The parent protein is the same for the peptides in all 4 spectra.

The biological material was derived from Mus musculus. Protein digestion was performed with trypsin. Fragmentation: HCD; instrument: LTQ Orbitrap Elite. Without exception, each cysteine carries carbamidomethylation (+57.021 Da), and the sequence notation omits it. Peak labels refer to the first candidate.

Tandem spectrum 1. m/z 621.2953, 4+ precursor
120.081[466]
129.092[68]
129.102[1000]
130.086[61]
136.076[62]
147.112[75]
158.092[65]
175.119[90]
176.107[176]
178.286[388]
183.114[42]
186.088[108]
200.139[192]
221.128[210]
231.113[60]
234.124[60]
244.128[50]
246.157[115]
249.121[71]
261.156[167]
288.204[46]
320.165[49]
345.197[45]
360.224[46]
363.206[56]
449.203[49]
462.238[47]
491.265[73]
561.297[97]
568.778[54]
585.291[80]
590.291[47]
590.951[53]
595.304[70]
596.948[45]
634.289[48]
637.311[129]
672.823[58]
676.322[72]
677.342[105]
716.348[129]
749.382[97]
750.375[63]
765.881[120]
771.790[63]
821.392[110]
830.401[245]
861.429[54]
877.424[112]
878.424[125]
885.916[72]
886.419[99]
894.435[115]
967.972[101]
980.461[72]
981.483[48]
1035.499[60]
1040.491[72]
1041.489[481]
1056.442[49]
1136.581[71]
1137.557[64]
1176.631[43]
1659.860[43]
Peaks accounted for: y(1) (175.119) | y(2) (246.157) | y(4) (462.238) | y(5) (561.297) | y(6) (676.322) | y(8) (861.429) | y(10) (1035.499) | y(11)++ (568.778) | y(12)++ (637.311) | y(13)++ (672.823) | y(14)++ (716.348) | y(15)++ (765.881) | y(16)++ (830.401) | y(17)++ (894.435) | y(18)++ (967.972) | b(2) (249.121) | y(1)-NH3 (158.092) | y(16)-H2O++ (821.392) | y(17)-NH3++ (885.916) | b(2)-H2O (231.113) | a(2) (221.128) | imm. F (120.081) | y(17)-NH3++ 13C (886.419)
Interpretation: FTNANFQEVSAHTSSGKDVSEAR, almost certain
Likely interfering peptide: AKYEAWMVNK (2+), giving y(1) (147.112) | b(2) (200.139) | y(2) (261.156) | y(3) (360.224) | b(3) (363.206) | y(4) (491.265) | y(5) (677.342) | y(7) (877.424) | y(8) (1040.491)

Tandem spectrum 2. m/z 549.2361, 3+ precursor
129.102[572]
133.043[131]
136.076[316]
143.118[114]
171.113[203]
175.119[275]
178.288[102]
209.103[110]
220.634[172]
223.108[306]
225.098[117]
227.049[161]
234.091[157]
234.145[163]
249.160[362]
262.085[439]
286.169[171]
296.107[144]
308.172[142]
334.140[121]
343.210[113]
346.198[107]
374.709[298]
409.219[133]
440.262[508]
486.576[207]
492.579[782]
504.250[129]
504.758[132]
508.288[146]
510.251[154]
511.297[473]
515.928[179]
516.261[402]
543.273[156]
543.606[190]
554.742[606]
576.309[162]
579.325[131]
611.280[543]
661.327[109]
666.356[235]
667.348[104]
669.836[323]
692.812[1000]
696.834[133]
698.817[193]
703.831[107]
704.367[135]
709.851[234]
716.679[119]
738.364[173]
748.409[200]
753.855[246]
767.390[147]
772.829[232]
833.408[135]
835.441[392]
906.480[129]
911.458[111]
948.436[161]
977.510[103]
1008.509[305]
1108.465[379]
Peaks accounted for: y(2) (234.145) | y(5) (576.309) | y(6) (704.367) | y(7) (833.408) | y(8) (948.436) | y(9) (1108.465) | y(9)++ (554.742) | y(10)++ (611.280) | y(11)++ (692.812) | y(12)++ (772.829) | b(2) (262.085) | y(1)-H2O (129.102) | a(2) (234.091) | imm. C(cam) (133.043) | imm. Y (136.076)
Interpretation: TCYICDEQGRESK, almost certain

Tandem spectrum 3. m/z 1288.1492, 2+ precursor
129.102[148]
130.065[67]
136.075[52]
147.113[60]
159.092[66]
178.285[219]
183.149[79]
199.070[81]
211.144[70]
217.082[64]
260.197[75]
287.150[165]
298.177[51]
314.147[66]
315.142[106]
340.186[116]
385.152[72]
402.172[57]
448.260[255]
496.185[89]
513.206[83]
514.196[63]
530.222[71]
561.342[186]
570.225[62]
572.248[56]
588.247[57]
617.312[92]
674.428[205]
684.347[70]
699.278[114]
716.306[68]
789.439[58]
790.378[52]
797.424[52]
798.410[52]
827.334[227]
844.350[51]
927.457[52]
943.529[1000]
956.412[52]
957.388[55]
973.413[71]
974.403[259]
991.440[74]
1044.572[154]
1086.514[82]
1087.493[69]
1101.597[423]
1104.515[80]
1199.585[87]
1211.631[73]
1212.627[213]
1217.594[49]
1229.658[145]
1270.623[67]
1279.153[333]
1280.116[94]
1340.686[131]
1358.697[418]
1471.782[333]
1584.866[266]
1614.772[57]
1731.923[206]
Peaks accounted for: y(1) (147.113) | y(2) (260.197) | y(4) (448.260) | y(5) (561.342) | y(6) (674.428) | y(9) (943.529) | y(10) (1044.572) | y(11) (1101.597) | y(12) (1229.658) | y(13) (1358.697) | y(14) (1471.782) | y(15) (1584.866) | y(16) (1731.923) | b(2) (315.142) | b(3) (402.172) | b(5) (588.247) | b(6) (716.306) | b(7) (844.350) | b(8) (991.440) | b(9) (1104.515) | b(10) (1217.594) | y(1)-H2O (129.102) | y(12)-H2O (1211.631) | y(12)-NH3 (1212.627) | y(13)-H2O (1340.686) | b(3)-NH3 (385.152) | b(4)-H2O (513.206) | b(4)-NH3 (514.196) | b(5)-H2O (570.225) | b(6)-NH3 (699.278) | b(7)-NH3 (827.334) | b(8)-H2O (973.413) | b(8)-NH3 (974.403) | b(9)-H2O (1086.514) | b(9)-NH3 (1087.493) | b(10)-H2O (1199.585) | b(14)-H2O (1614.772) | a(2) (287.150) | parent-H2O++ (1279.153) | int(SE-H2O) (199.070) | int(SE) (217.082) | int(GQQ) (314.147) | imm. W (159.092)
Interpretation: QWSEGQQFLLEQGTPGDILGMLK, almost certain

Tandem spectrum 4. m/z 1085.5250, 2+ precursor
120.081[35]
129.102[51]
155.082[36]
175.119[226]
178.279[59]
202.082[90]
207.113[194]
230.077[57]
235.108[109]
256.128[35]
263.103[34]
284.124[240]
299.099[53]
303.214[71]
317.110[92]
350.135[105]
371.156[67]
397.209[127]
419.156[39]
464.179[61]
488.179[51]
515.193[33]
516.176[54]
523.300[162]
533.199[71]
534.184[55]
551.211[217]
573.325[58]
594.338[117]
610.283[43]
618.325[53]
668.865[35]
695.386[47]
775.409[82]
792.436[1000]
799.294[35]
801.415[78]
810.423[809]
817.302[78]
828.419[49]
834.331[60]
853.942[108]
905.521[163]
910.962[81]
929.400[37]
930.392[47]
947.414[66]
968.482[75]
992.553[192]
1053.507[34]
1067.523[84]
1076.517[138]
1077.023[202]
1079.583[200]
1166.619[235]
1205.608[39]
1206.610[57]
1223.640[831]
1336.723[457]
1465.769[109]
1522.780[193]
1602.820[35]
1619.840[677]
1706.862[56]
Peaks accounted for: y(1) (175.119) | y(2) (303.214) | y(4) (523.300) | y(5) (594.338) | y(6) (695.386) | y(7) (792.436) | y(8) (905.521) | y(9) (992.553) | y(10) (1079.583) | y(11) (1166.619) | y(12) (1223.640) | y(13) (1336.723) | y(13)++ (668.865) | y(14) (1465.769) | y(15) (1522.780) | y(16) (1619.840) | y(16)++ (810.423) | y(17) (1706.862) | y(17)++ (853.942) | y(18)++ (910.962) | y(19)++ (968.482) | b(2) (235.108) | b(3) (350.135) | b(4) (464.179) | b(5) (551.211) | b(8) (834.331) | b(9) (947.414) | y(7)-NH3 (775.409) | y(12)-NH3 (1206.610) | y(16)-NH3 (1602.820) | y(16)-H2O++ (801.415) | b(5)-H2O (533.199) | b(5)-NH3 (534.184) | b(8)-NH3 (817.302) | b(9)-H2O (929.400) | b(9)-NH3 (930.392) | a(2) (207.113) | parent-H2O++ (1076.517) | parent-NH3++ (1077.023) | int(PG) (155.082) | int(NS) (202.082) | int(DN) (230.077) | int(FD) (263.103) | int(PGE) (284.124) | int(DNS-H2O) (299.099) | int(DNS) (317.110) | int(SPGE) (371.156) | int(PGEL) (397.209) | int(PTAGYK) (618.325) | imm. F (120.081)
Interpretation: SFDNSPGELGSSSLPTAGYKR, almost certain

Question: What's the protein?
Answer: Protein AF-10 (Mllt10, O54826).

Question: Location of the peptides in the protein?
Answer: TCYICDEQGRESK (136-148), FTNANFQEVSAHTSSGKDVSEAR (289-311), SFDNSPGELGSSSLPTAGYKR (432-452), QWSEGQQFLLEQGTPGDILGMLK (725-747).

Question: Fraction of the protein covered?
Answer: 80 of the 1068 residues, or 7%.